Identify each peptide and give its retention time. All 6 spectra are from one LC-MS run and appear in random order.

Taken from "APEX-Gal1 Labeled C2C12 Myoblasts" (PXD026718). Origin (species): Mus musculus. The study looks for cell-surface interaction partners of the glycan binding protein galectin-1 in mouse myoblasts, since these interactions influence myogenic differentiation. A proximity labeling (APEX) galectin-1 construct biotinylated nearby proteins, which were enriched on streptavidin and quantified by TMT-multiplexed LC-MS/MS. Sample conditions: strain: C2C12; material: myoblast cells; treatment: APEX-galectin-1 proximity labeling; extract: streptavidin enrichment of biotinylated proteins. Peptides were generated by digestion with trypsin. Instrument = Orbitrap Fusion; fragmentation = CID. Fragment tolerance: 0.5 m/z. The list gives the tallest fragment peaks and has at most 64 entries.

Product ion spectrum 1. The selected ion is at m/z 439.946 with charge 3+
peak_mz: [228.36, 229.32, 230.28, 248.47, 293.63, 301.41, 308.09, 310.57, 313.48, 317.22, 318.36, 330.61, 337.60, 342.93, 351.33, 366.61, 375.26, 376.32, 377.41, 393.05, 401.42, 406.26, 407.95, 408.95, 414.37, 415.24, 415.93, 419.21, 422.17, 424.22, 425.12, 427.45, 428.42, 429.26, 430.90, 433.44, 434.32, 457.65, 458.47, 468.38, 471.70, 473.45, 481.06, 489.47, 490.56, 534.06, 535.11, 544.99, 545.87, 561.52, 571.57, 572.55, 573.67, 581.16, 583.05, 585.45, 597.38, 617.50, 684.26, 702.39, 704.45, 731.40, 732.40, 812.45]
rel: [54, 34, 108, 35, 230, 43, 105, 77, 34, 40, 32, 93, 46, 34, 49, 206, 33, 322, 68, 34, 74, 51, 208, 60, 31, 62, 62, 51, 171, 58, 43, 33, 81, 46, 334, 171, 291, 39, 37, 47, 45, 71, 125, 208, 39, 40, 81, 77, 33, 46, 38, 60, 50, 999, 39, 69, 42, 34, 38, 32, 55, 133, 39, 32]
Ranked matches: {"[+229.1629]-SRIDQLK[+229.1629]": "98%"}
Fragment annotation: 293.63 = b3++, 317.22 = b1, 366.61 = y4++, 376.32 = y1, 377.41 = y1 isotope, 434.32 = prec-H2O+++, 473.45 = b2, 489.47 = y2, 490.56 = y2 isotope, 617.50 = y3
Retention time: 55.9 min

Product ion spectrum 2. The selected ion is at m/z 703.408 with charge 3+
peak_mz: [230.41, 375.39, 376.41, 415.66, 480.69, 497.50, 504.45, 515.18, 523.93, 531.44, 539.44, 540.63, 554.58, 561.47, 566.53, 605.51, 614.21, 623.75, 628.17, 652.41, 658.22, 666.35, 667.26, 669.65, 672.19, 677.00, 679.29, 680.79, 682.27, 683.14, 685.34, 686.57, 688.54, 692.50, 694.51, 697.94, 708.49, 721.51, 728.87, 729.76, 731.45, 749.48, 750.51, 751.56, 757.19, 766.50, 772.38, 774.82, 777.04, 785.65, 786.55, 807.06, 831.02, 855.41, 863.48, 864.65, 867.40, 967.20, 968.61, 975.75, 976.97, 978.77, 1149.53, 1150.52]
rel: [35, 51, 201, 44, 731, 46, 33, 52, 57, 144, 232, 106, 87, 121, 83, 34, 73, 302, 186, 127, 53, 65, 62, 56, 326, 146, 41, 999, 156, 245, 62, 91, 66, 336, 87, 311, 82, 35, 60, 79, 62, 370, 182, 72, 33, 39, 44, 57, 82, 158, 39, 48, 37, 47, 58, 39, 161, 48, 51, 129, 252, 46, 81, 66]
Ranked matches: {"[+229.1629]-AK[+229.1629]WDTANNPLYK[+229.1629]": "99%"}
Fragment annotation: 375.39 = y4++, 376.41 = y1, 480.69 = b4++, 539.44 = y2, 540.63 = y2 isotope, 566.53 = b6++ or y8-H2O++, 623.75 = b7++, 652.41 = y3, 680.79 = b8++, 728.87 = b9++, 731.45 = y4-H2O, 749.48 = y4, 750.51 = y4 isotope, 785.65 = b10++, 863.48 = y5, 864.65 = y5 isotope, 867.40 = b11++, 1149.53 = y8, 1150.52 = y8 isotope
Retention time: 101.4 min

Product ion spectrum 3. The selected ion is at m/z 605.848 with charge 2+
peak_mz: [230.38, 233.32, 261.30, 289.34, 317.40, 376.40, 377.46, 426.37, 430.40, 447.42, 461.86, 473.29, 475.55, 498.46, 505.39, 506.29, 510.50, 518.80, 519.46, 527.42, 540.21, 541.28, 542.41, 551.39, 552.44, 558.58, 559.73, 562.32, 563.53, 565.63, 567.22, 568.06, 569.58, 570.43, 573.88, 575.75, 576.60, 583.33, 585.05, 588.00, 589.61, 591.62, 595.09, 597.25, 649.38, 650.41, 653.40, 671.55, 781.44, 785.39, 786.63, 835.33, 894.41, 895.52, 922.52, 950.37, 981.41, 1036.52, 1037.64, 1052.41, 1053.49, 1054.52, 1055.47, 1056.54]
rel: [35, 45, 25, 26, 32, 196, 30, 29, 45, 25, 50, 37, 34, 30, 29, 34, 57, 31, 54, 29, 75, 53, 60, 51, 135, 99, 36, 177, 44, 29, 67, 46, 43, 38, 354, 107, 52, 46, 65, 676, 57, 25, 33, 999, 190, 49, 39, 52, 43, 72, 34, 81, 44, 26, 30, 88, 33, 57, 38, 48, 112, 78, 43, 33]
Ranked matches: {"[+229.1629]-SLQLNHNR": "99%"}
Fragment annotation: 597.25 = prec-H2O++, 781.44 = y6, 785.39 = b5, 894.41 = y7, 895.52 = y7 isotope, 922.52 = b6, 1036.52 = b7, 1037.64 = b7 isotope
Retention time: 47.4 min

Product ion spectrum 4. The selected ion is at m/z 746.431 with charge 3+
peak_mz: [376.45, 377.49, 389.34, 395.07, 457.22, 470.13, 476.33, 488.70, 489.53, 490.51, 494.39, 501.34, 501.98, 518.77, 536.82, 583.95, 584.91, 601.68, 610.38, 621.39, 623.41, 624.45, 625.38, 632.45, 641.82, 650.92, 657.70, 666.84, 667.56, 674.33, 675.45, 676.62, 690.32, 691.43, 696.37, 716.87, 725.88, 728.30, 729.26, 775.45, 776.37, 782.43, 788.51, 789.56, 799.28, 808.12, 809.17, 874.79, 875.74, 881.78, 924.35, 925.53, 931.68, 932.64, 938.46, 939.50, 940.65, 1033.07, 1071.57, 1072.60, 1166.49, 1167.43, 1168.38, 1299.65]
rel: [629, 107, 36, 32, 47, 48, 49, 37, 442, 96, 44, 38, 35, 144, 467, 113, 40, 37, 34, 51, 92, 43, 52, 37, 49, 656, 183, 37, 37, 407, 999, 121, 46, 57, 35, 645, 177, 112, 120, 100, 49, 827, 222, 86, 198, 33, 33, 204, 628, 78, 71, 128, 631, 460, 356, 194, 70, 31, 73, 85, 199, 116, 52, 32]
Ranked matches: {"[+229.1629]-VVFEAYPMPSVLWLK[+229.1629]": "98%"}
Fragment annotation: 376.45 = y1, 377.49 = y1 isotope, 489.53 = y2, 490.51 = y2 isotope, 518.77 = b7++, 536.82 = y7++, 583.95 = b8++, 623.41 = b9-H2O++, 632.45 = b9++, 666.84 = b10-H2O++, 675.45 = y3, 676.62 = y3 isotope, 725.88 = b11++, 775.45 = b5, 776.37 = b5 isotope, 788.51 = y4, 789.56 = y4 isotope, 874.79 = b13++, 931.68 = b14++, 938.46 = b6, 939.50 = b6 isotope, 1071.57 = y7, 1166.49 = b8, 1167.43 = b8 isotope, 1299.65 = y9
Retention time: 184.9 min

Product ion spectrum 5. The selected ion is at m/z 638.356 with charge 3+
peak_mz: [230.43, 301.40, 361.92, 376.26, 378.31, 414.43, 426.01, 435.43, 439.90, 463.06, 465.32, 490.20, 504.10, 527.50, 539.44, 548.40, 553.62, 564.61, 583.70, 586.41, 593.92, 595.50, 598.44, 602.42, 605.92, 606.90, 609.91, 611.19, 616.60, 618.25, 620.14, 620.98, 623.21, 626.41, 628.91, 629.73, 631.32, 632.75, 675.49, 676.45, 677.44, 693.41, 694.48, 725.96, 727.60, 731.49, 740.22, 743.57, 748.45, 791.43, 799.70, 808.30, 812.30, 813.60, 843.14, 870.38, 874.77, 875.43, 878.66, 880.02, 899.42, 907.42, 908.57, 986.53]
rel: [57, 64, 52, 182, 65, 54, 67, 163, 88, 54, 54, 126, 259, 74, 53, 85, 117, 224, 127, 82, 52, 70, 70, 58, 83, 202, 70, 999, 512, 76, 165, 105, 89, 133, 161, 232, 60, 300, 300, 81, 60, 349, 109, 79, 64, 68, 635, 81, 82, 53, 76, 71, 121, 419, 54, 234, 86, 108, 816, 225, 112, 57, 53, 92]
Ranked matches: {"[+229.1629]-K[+229.1629]YQQVDEEFLR": "99%"}
Fragment annotation: 435.43 = y3, 439.90 = b3++, 504.10 = b4++, 553.62 = b5++, 564.61 = y4, 611.19 = b6++, 632.75 = prec-H2O+++, 675.49 = b7++ or y5-H2O, 693.41 = y5, 694.48 = y5 isotope, 740.22 = b8++, 813.60 = b9++, 870.38 = b10++, 878.66 = b3, 907.42 = y7
Retention time: 94.5 min

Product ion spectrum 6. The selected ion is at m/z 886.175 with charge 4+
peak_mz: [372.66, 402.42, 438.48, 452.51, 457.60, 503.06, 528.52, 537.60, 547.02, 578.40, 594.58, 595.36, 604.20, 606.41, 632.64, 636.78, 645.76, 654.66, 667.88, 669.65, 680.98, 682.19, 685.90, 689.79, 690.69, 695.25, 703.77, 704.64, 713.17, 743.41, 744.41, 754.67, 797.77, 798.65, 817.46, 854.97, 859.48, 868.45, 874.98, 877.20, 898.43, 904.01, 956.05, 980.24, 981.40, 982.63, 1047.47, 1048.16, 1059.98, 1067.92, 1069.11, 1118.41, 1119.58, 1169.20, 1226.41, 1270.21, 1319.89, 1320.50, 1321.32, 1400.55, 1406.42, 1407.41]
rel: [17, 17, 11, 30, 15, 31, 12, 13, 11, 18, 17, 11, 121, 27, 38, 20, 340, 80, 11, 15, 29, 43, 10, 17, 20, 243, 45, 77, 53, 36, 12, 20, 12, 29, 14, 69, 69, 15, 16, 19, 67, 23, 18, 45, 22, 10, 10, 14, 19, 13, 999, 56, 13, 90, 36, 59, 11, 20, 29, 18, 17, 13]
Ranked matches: {"[+229.1629]-GDGFHC[+57.0215]TSDTVPEDSISGLK[+229.1629]PC[+57.0215]EYQQR": "99%"}
Fragment annotation: 452.51 = b6++, 503.06 = b7++, 604.20 = b9++, 606.41 = b4, 654.66 = b10++, 695.25 = b11-H2O++, 703.77 = b11++, 743.41 = b5, 744.41 = b5 isotope, 754.67 = y10++, 1118.41 = y17++, 1226.41 = y19++, 1321.32 = b21-H2O++
Retention time: 102.4 min